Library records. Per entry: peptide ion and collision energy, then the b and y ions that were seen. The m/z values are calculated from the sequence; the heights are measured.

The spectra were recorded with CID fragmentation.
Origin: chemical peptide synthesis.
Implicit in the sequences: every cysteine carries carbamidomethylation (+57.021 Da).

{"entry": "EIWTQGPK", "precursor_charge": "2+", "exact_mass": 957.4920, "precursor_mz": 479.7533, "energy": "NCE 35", "peak_list": [[147.113, 0.021, "y(1)"], [215.126, 0.115, "y(4)++"], [243.134, 0.093, "b(2)"], [244.166, 0.083, "y(2)"], [301.187, 0.514, "y(3)"], [358.690, 1.000, "y(6)++"], [415.232, 0.016, "y(7)++"], [429.213, 0.408, "b(3)"], [429.246, 0.408, "y(4)"], [530.261, 0.664, "b(4)"], [530.293, 0.664, "y(5)"], [658.320, 0.031, "b(5)"], [715.341, 0.017, "b(6)"], [716.373, 0.481, "y(6)"], [812.394, 0.038, "b(7)"], [829.457, 0.018, "y(7)"]]}

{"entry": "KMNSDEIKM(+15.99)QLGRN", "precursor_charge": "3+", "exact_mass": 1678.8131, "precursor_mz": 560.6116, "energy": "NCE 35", "peak_list": [[230.137, 0.013, "y(4)++"], [231.112, 0.005, "b(4)++"], [260.143, 0.021, "b(2)"], [288.626, 0.002, "b(5)++"], [289.162, 0.011, "y(2)"], [294.167, 0.007, "y(5)++"], [346.183, 0.153, "y(3)"], [353.147, 0.006, "b(6)++"], [367.684, 0.100, "y(6)++"], [374.186, 0.013, "b(3)"], [409.689, 0.010, "b(7)++"], [431.732, 0.146, "y(7)++"], [459.267, 0.150, "y(4)"], [461.218, 0.023, "b(4)"], [473.737, 0.027, "b(8)++"], [547.254, 0.050, "b(9)++"], [552.795, 0.045, "y(9)++"], [576.245, 0.106, "b(5)"], [587.326, 0.171, "y(5)"], [610.309, 0.039, "y(10)++"], [611.284, 0.043, "b(10)++"], [653.825, 0.115, "y(11)++"], [667.826, 0.064, "b(11)++"], [696.336, 0.019, "b(12)++"], [705.287, 0.230, "b(6)"], [710.846, 0.431, "y(12)++"], [734.361, 0.265, "y(6)"], [774.387, 0.235, "b(13)++"], [776.366, 1.000, "y(13)++"], [818.371, 0.231, "b(7)"], [862.456, 0.039, "y(7)"], [946.466, 0.131, "b(8)"], [975.540, 0.014, "y(8)"], [1093.502, 0.004, "b(9)"], [1104.583, 0.005, "y(9)"], [1219.610, 0.002, "y(10)"], [1221.560, 0.001, "b(10)"], [1306.642, 0.001, "y(11)"], [1420.685, 0.001, "y(12)"]]}

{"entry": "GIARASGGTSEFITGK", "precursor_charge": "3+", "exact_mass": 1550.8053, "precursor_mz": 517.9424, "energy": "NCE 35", "peak_list": [[147.113, 0.009, "y(1)"], [153.095, 0.003, "y(3)++"], [171.113, 0.119, "b(2)"], [199.629, 0.010, "b(4)++"], [204.134, 0.106, "y(2)"], [209.637, 0.005, "y(4)++"], [235.148, 0.007, "b(5)++"], [242.150, 0.015, "b(3)"], [278.664, 0.042, "b(6)++"], [283.171, 0.023, "y(5)++"], [305.182, 0.313, "y(3)"], [307.174, 0.015, "b(7)++"], [335.685, 0.029, "b(8)++"], [347.692, 0.029, "y(6)++"], [386.209, 0.213, "b(9)++"], [391.208, 0.308, "y(7)++"], [398.251, 0.054, "b(4)"], [418.266, 0.264, "y(4)"], [429.725, 0.175, "b(10)++"], [441.732, 0.145, "y(8)++"], [469.288, 0.063, "b(5)"], [470.243, 0.037, "y(9)++"], [494.246, 0.389, "b(11)++"], [498.753, 0.004, "y(10)++"], [542.269, 0.067, "y(11)++"], [556.320, 0.099, "b(6)"], [565.334, 0.659, "y(5)"], [567.781, 0.206, "b(12)++"], [577.788, 0.052, "y(12)++"], [613.342, 0.058, "b(7)"], [624.323, 0.299, "b(13)++"], [655.839, 0.072, "y(13)++"], [670.363, 0.170, "b(8)"], [674.846, 0.301, "b(14)++"], [691.357, 1.000, "y(14)++"], [694.377, 0.406, "y(6)"], [703.357, 0.058, "b(15)++"], [771.411, 0.184, "b(9)"], [781.409, 0.287, "y(7)"], [858.443, 0.035, "b(10)"], [882.457, 0.012, "y(8)"], [939.478, 0.008, "y(9)"], [987.485, 0.027, "b(11)"], [996.500, 0.019, "y(10)"], [1083.532, 0.001, "y(11)"], [1134.554, 0.019, "b(12)"], [1247.638, 0.001, "b(13)"]]}

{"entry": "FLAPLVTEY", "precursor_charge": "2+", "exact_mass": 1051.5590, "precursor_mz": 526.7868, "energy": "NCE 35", "peak_list": [[182.081, 0.042, "y(1)"], [261.160, 0.037, "b(2)"], [311.124, 0.015, "y(2)"], [332.197, 0.058, "b(3)"], [412.171, 0.707, "y(3)"], [511.240, 0.075, "y(4)"], [542.334, 0.064, "b(5)"], [624.324, 0.005, "y(5)"], [641.402, 1.000, "b(6)"], [721.377, 0.110, "y(6)"], [742.450, 0.041, "b(7)"], [792.414, 0.007, "y(7)"], [871.492, 0.111, "b(8)"], [905.498, 0.001, "y(8)"]]}

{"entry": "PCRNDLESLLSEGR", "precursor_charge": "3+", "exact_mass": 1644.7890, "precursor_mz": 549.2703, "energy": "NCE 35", "peak_list": [[175.119, 0.005, "y(1)"], [181.095, 0.001, "y(3)++"], [207.600, 0.001, "b(3)++"], [224.611, 0.001, "y(4)++"], [232.140, 0.133, "y(2)"], [258.091, 0.015, "b(2)"], [264.621, 0.007, "b(4)++"], [281.153, 0.020, "y(5)++"], [322.134, 0.252, "b(5)++"], [337.695, 0.012, "y(6)++"], [361.183, 0.173, "y(3)"], [378.677, 0.098, "b(6)++"], [381.211, 0.015, "y(7)++"], [414.192, 0.036, "b(3)"], [443.198, 0.463, "b(7)++"], [445.733, 0.010, "y(8)++"], [448.215, 0.992, "y(4)"], [486.714, 0.441, "b(8)++"], [502.275, 0.012, "y(9)++"], [528.235, 0.039, "b(4)"], [543.256, 0.292, "b(9)++"], [559.788, 0.003, "y(10)++"], [561.299, 1.000, "y(5)"], [599.798, 0.198, "b(10)++"], [643.262, 0.186, "b(5)"], [643.314, 0.186, "b(11)++"], [674.383, 0.171, "y(6)"], [694.860, 0.039, "y(12)++"], [707.835, 0.072, "b(12)++"], [736.346, 0.012, "b(13)++"], [756.346, 0.089, "b(6)"], [761.415, 0.327, "y(7)"], [774.875, 0.039, "y(13)++"], [885.388, 0.152, "b(7)"], [890.458, 0.109, "y(8)"], [972.420, 0.054, "b(8)"], [1003.542, 0.029, "y(9)"], [1085.504, 0.041, "b(9)"], [1118.569, 0.001, "y(10)"], [1198.589, 0.002, "b(10)"], [1285.620, 0.001, "b(11)"]]}

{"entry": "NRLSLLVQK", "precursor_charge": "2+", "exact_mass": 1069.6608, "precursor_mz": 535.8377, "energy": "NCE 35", "peak_list": [[147.113, 0.001, "y(1)"], [236.137, 0.002, "b(4)++"], [244.166, 0.001, "y(4)++"], [271.151, 0.042, "b(2)"], [275.171, 0.122, "y(2)"], [344.224, 0.001, "y(6)++"], [349.221, 0.046, "b(6)++"], [374.240, 0.147, "y(3)"], [398.756, 0.054, "b(7)++"], [462.785, 0.014, "b(8)++"], [471.267, 0.046, "b(4)"], [478.816, 0.010, "y(8)++"], [487.324, 0.077, "y(4)"], [584.352, 0.184, "b(5)"], [600.408, 0.027, "y(5)"], [687.440, 0.048, "y(6)"], [697.436, 0.723, "b(6)"], [796.504, 1.000, "b(7)"], [800.524, 0.074, "y(7)"], [924.562, 0.480, "b(8)"], [956.625, 0.001, "y(8)"]]}

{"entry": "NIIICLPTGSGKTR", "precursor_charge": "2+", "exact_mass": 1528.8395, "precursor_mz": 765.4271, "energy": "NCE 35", "peak_list": [[228.134, 0.043, "b(2)"], [276.167, 0.009, "y(2)"], [341.218, 0.212, "b(3)"], [402.222, 0.016, "y(8)++"], [404.262, 0.006, "y(3)"], [454.302, 0.057, "b(4)"], [458.764, 0.012, "y(9)++"], [461.283, 0.032, "y(4)"], [538.779, 0.051, "y(10)++"], [548.315, 0.020, "y(5)"], [595.322, 0.229, "y(11)++"], [605.337, 0.046, "y(6)"], [614.333, 0.103, "b(5)"], [651.864, 0.566, "y(12)++"], [678.371, 0.004, "b(13)++"], [706.384, 0.029, "y(7)"], [708.406, 0.056, "y(13)++"], [727.417, 0.124, "b(6)"], [803.437, 1.000, "y(8)"], [824.470, 0.005, "b(7)"], [916.521, 0.253, "y(9)"], [925.518, 0.003, "b(8)"], [982.539, 0.007, "b(9)"], [1069.571, 0.011, "b(10)"], [1076.552, 0.558, "y(10)"], [1126.593, 0.005, "b(11)"], [1189.636, 0.402, "y(11)"], [1254.688, 0.009, "b(12)"], [1302.720, 0.127, "y(12)"], [1355.735, 0.029, "b(13)"]]}

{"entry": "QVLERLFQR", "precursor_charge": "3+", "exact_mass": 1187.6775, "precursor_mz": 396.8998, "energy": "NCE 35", "peak_list": [[152.092, 0.001, "y(2)++"], [175.119, 0.027, "y(1)"], [225.627, 0.070, "y(3)++"], [228.134, 0.082, "b(2)"], [282.169, 0.030, "y(4)++"], [303.178, 0.269, "y(2)"], [313.685, 0.001, "b(5)++"], [341.218, 0.008, "b(3)"], [360.219, 0.654, "y(5)++"], [370.227, 0.013, "b(6)++"], [424.741, 0.936, "y(6)++"], [443.761, 0.007, "b(7)++"], [450.246, 0.350, "y(3)"], [470.261, 0.003, "b(4)"], [481.283, 1.000, "y(7)++"], [530.817, 0.061, "y(8)++"], [563.330, 0.048, "y(4)"], [626.362, 0.002, "b(5)"], [719.431, 0.002, "y(5)"], [739.446, 0.004, "b(6)"]]}

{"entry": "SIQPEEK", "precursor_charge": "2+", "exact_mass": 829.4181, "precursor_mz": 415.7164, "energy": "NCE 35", "peak_list": [[147.113, 0.070, "y(1)"], [201.123, 0.504, "b(2)"], [276.155, 0.064, "y(2)"], [315.658, 0.289, "y(5)++"], [329.182, 0.373, "b(3)"], [372.200, 0.037, "y(6)++"], [405.198, 0.015, "y(3)"], [426.235, 0.004, "b(4)"], [502.251, 0.622, "y(4)"], [555.277, 0.032, "b(5)"], [630.309, 1.000, "y(5)"], [684.320, 0.068, "b(6)"], [743.393, 0.006, "y(6)"]]}